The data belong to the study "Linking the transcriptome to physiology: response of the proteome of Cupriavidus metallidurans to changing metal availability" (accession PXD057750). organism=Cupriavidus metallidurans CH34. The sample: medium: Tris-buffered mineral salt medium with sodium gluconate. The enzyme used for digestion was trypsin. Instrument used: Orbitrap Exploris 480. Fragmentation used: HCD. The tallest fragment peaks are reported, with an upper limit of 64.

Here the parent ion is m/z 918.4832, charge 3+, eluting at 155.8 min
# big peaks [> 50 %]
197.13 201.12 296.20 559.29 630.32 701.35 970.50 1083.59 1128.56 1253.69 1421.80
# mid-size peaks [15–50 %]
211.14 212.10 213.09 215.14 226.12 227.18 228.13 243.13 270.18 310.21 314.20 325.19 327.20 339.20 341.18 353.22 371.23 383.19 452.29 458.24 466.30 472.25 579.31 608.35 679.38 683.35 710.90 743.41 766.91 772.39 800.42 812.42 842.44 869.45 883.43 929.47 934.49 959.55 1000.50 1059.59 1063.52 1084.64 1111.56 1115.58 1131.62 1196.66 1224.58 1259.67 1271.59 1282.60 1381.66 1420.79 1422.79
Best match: LAFIHPFDDPEVIAGQGTIAMEILR, probability 0.60; none of these, probability 0.40
Annotated peaks: {"1131.62": "y10", "1259.67": "y12", "679.38": "b6", "1282.60": "b11", "1381.66": "b12"}